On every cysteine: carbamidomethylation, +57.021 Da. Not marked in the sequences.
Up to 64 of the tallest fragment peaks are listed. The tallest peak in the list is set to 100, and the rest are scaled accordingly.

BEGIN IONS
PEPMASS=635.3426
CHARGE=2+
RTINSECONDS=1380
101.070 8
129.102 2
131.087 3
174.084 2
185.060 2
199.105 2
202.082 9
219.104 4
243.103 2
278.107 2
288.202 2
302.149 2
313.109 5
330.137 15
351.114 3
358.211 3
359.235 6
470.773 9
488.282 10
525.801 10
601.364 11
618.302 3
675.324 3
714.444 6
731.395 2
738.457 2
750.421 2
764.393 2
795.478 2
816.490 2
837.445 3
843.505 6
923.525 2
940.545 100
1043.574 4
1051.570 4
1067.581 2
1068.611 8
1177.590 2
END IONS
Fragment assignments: 101.070 Q immonium, 174.084 a2, 202.082 b2, 288.202 y2, 302.149 a3, 313.109 b3-NH3, 330.137 b3, 359.235 y3, 470.773 y8++, 488.282 y4, 525.801 y9-H2O++, 601.364 y5, 714.444 y6, 764.393 b7-H2O, 843.505 y7, 923.525 y8-NH3, 940.545 y8, 1051.570 y9-NH3, 1068.611 y9
Ranking:
* SNQPEILEAIR | 0.99
Precursor mass error: -1.4 ppm
Explained intensity: 82%
Backbone bonds with an ion: 8 of 10
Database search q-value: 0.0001

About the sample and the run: Schwanniomyces etchellsii was grown in freshwater-based (YPD) or seawater-based (SW-YPD) medium and sampled at different growth stages. Proteomes were compared to find molecular features behind its halotolerance. The sample: organism: Schwanniomyces etchellsii; strain: CECT 11406; material: yeast cells. Protease used: trypsin. The measurements were made on TripleTOF 6600+.